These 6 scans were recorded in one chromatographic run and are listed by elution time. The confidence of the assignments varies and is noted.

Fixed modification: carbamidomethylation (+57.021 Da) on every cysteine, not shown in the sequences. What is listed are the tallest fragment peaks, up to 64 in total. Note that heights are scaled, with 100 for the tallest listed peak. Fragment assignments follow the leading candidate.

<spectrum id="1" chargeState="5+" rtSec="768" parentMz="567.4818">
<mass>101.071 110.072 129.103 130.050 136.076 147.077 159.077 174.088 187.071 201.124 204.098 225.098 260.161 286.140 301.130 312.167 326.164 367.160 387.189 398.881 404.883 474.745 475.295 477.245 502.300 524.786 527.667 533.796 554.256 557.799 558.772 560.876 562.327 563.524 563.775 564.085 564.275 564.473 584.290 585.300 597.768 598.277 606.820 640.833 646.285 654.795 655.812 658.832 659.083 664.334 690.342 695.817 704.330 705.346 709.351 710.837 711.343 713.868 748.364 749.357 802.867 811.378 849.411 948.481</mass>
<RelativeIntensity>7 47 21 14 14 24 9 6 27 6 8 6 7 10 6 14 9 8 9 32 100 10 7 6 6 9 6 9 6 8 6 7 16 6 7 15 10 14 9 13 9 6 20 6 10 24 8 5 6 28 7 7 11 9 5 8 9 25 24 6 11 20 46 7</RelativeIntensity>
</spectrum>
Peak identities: y1 = 147.077, y2 = 260.161, y10(2+) = 606.820, y10(3+) = 404.883, y11(2+) = 664.334, y12(2+) = 713.868, b11(2+) = 654.795, b12(2+) = 704.330, b14(2+) = 811.378, y1-NH3 = 130.050, b4-H2O(2+) = 225.098, b11-NH3(2+) = 646.285, b12-NH3(2+) = 695.817, b14-NH3(2+) = 802.867, a2 = 174.088, internal-HY = 301.130, imm. Q = 101.071, imm. H = 110.072, imm. Y = 136.076
Possible identities: {"NSHQNKGHYQNVVDVREEHSSKLQ": "90%"}
Modifications: none; Elemental formula: C118H185N41O41; Calculated mass: 2832.3652 Da; Explained intensity: 45%; Residues whose order the peaks leave open: N1-N11, V15-K22

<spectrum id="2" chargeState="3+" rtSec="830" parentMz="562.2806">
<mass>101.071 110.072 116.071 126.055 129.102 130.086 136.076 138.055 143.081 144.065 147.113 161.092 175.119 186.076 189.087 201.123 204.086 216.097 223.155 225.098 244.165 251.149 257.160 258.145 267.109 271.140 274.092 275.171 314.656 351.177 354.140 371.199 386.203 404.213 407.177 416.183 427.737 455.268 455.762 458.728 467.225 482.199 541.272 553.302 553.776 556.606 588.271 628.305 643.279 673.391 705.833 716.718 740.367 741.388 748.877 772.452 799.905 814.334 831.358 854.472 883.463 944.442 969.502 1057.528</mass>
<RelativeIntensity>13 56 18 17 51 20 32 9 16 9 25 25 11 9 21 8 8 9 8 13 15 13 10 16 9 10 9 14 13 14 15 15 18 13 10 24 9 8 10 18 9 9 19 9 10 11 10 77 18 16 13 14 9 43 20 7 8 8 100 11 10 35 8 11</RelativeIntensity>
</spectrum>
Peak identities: y1 = 147.113, y2 = 275.171, y3 = 404.213, y4 = 541.272, y4(2+) = 271.140, y5 = 628.305, y5(2+) = 314.656, y6 = 741.388, y6(2+) = 371.199, y7 = 854.472, y7(2+) = 427.737, y8 = 969.502, y12(2+) = 748.877, b2 = 189.087, b5 = 588.271, b7 = 831.358, b7(2+) = 416.183, b8 = 944.442, b9 = 1057.528, b12(2+) = 705.833, y1-H2O = 129.102, y1-NH3 = 130.086, y2-H2O = 257.160, y2-NH3 = 258.145, y3-H2O = 386.203, y12-NH3(2+) = 740.367, b7-NH3 = 814.334, b7-H2O(2+) = 407.177, a2 = 161.092, prec-NH3(3+) = 556.606, internal-LS = 201.123, internal-TN = 216.097, internal-SH = 225.098, internal-HE = 267.109, internal-SHE = 354.140, internal-LSHE = 467.225, internal-SHEQ = 482.199, imm. Q = 101.071, imm. H = 110.072
Possible identities: {"STNREQDLLSHEQK": "99%"}
Modifications: none; Elemental formula: C68H113N23O27; Calculated mass: 1683.8176 Da; Explained intensity: 72%; Residues whose order the peaks leave open: S1-T2, N3-E5

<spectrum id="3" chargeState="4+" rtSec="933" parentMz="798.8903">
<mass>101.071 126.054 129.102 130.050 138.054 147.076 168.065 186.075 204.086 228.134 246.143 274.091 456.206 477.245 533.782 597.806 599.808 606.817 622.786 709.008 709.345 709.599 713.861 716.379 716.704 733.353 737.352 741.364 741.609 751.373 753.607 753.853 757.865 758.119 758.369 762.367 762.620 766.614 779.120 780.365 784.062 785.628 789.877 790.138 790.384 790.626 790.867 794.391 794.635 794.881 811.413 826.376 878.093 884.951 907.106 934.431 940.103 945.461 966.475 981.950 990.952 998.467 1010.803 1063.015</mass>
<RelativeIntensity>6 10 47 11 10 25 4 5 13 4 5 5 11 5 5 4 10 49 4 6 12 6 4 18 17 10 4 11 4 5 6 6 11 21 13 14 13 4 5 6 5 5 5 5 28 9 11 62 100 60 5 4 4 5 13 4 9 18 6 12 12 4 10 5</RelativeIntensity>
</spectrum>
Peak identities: y1 = 147.076, y10(2+) = 606.817, y12(2+) = 713.861, y18(2+) = 1063.015, y18(3+) = 709.008, y22(3+) = 878.093, y23(3+) = 907.106, y24(3+) = 945.461, y25(4+) = 741.364, b7 = 826.376, b17(2+) = 990.952, y1-NH3 = 130.050, y10-H2O(2+) = 597.806, y14-H2O(2+) = 811.413, b4-H2O = 456.206, b11-H2O(2+) = 622.786, b17-H2O(2+) = 981.950, prec-H2O(4+) = 794.391, prec-NH3(4+) = 794.635, imm. Q = 101.071, y18(3+) iso1 = 709.345, y25(4+) iso1 = 741.609, prec-NH3(4+) iso1 = 794.881
Possible identities: {"ETKN[Deamidated]SHQNKGHYQNVVDVREEHSSKLQ": "45%", "ETKNSHQN[Deamidated]KGHYQNVVDVREEHSSKLQ": "15%", "ETKNSHQNKGHYQN[Deamidated]VVDVREEHSSKLQ": "10%", "ETKNSHQ[Deamidated]NKGHYQNVVDVREEHSSKLQ": "10%"}

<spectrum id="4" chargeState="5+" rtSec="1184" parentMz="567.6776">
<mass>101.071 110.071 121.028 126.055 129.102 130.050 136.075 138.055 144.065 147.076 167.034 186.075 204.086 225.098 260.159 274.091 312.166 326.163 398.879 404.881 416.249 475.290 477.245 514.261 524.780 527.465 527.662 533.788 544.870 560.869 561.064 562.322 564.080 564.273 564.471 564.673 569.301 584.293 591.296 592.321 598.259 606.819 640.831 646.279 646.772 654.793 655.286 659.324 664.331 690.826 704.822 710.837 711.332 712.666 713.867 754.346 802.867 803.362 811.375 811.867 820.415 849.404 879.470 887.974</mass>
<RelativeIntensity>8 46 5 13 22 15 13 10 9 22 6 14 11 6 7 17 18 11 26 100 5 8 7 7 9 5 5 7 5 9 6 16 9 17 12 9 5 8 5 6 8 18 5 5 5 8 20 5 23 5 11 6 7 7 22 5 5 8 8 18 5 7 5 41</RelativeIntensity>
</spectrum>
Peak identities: y1 = 147.076, y2 = 260.159, y4 = 475.290, y5 = 562.322, y10(2+) = 606.819, y10(3+) = 404.881, y11(2+) = 664.331, y12(2+) = 713.867, y14(2+) = 820.415, b10(2+) = 598.259, b11(2+) = 655.286, b12(2+) = 704.822, b13(2+) = 754.346, b14(2+) = 811.867, b18(3+) = 712.666, y1-NH3 = 130.050, b11-H2O(2+) = 646.279, b11-NH3(2+) = 646.772, b14-H2O(2+) = 802.867, b14-NH3(2+) = 803.362, prec-H2O(5+) = 564.080, prec-NH3(5+) = 564.273, internal-SH = 225.098, internal-SSKL = 416.249, internal-VREE = 514.261, imm. Q = 101.071, imm. H = 110.071, imm. Y = 136.075, prec-NH3(5+) iso1 = 564.471, prec-NH3(5+) iso2 = 564.673
Possible identities: {"N[Deamidated]SHQNKGHYQNVVDVREEHSSKLQ": "30%", "NSHQN[Deamidated]KGHYQNVVDVREEHSSKLQ": "30%", "NSHQ[Deamidated]NKGHYQNVVDVREEHSSKLQ": "15%", "NSHQNKGHYQ[Deamidated]NVVDVREEHSSKLQ": "10%"}

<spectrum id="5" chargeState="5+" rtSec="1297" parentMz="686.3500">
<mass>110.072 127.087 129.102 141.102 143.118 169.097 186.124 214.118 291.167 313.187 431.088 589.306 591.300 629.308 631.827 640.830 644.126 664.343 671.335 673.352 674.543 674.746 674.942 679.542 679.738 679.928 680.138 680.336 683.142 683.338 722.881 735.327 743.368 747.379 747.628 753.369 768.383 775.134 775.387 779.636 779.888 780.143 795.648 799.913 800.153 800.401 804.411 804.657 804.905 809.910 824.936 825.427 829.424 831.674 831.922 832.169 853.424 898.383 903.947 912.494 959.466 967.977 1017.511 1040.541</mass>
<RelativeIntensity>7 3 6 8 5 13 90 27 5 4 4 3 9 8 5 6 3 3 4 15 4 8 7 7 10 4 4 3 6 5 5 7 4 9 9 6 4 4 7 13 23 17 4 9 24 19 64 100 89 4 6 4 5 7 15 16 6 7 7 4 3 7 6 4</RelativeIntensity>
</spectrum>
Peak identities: y3 = 291.167, y8 = 912.494, y9 = 1040.541, y10(2+) = 589.306, y12(2+) = 673.352, y13(2+) = 753.369, y14(2+) = 809.910, y15(2+) = 853.424, y16(2+) = 903.947, y17(2+) = 967.977, y18(2+) = 1017.511, b2 = 214.118, b3 = 313.187, y1-H2O = 129.102, y12-H2O(2+) = 664.343, y17-NH3(2+) = 959.466, a2 = 186.124, imm. H = 110.072
Possible identities: {"NVVEVREEHSSKVQTSLCPAHQDKLQHGSK": "90%"}
Modifications: only the fixed ones; Elemental formula: C143H235N47O49S; Calculated mass: 3426.7062 Da; Explained intensity: 26%; Residues whose order the peaks leave open: N1-V2, E4-K12, P19-A20, D23-H27, G28-K30

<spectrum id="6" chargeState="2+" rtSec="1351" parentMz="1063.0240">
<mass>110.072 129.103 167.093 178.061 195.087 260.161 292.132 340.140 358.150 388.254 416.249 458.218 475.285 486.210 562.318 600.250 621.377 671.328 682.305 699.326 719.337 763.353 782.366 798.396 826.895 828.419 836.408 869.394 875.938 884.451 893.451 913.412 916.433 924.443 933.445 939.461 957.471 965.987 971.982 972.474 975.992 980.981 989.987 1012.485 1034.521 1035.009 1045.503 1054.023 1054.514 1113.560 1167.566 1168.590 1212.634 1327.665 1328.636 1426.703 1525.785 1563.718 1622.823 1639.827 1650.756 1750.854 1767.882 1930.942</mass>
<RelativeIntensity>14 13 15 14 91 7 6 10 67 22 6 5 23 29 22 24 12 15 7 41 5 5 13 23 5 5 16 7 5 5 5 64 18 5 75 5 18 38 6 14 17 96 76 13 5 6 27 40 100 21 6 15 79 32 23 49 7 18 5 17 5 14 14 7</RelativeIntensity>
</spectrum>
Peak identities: y2 = 260.161, y3 = 388.254, y4 = 475.285, y5 = 562.318, y7 = 828.419, y8 = 957.471, y9 = 1113.560, y10 = 1212.634, y11 = 1327.665, y12 = 1426.703, y13 = 1525.785, y14 = 1639.827, y15 = 1767.882, y15(2+) = 884.451, y16 = 1930.942, y16(2+) = 965.987, y17(2+) = 1034.521, b2 = 195.087, b3 = 358.150, b4 = 486.210, b5 = 600.250, b6 = 699.326, b7 = 798.396, b8 = 913.412, b9 = 1012.485, b10 = 1168.590, b13 = 1563.718, b13(2+) = 782.366, b14 = 1650.756, b15(2+) = 869.394, b16(2+) = 933.445, b17(2+) = 989.987, y8-H2O = 939.461, y14-NH3 = 1622.823, y15-NH3 = 1750.854, y15-NH3(2+) = 875.938, b3-H2O = 340.140, b6-NH3 = 682.305, b16-H2O(2+) = 924.443, b17-H2O(2+) = 980.981, a2 = 167.093, a6 = 671.328, prec-H2O(2+) = 1054.023, prec-NH3(2+) = 1054.514, internal-SSKL = 416.249, imm. H = 110.072
Possible identities: {"GHYQNVVDVREEHSSKLQ": "99%"}
Modifications: none; Elemental formula: C90H141N29O31; Calculated mass: 2124.0348 Da; Explained intensity: 86%; Residues whose order the peaks leave open: E12-H13

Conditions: Sample origin: Homo sapiens. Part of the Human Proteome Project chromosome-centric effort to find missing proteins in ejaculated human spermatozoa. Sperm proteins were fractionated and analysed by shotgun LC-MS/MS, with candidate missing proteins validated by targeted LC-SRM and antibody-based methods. Conditions of this sample: material: ejaculated spermatozoa. Fragmentation mode: HCD.